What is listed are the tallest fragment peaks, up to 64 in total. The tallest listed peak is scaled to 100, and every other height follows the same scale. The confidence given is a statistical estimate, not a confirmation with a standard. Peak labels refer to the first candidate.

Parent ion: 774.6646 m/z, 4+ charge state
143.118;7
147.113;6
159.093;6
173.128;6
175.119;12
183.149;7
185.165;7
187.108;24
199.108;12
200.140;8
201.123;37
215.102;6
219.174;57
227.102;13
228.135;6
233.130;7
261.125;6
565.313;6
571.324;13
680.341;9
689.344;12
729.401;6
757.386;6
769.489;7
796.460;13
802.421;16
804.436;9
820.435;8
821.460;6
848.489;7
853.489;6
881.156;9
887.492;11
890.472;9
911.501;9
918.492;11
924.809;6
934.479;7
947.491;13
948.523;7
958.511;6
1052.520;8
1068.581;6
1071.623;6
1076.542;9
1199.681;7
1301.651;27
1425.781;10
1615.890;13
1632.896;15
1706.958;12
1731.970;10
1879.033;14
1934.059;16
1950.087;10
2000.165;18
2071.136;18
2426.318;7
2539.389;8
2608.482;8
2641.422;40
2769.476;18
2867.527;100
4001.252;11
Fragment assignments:
- 175.119: y1
- 201.123: a2
- 853.489: y14²⁺
- 881.156: y22³⁺
- 887.492: y7
- 1071.623: y9
- 1199.681: y10
- 1425.781: y24-NH3²⁺
- 1934.059: y16
- 2071.136: y17
- 2641.422: y22
- 2867.527: y24
Best hit: DLPETLNELHLDHNK(me)IQAIELEDLLR [0.35]; else something unlisted [0.65]
Precursor neutral mass: 3094.629 Da

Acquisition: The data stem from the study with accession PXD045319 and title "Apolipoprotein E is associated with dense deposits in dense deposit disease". The specimen is from Homo sapiens. Sample details: material: laser-microdissected glomeruli (FFPE kidney biopsy); clinical group: dense deposit disease. Cleavage enzyme: trypsin.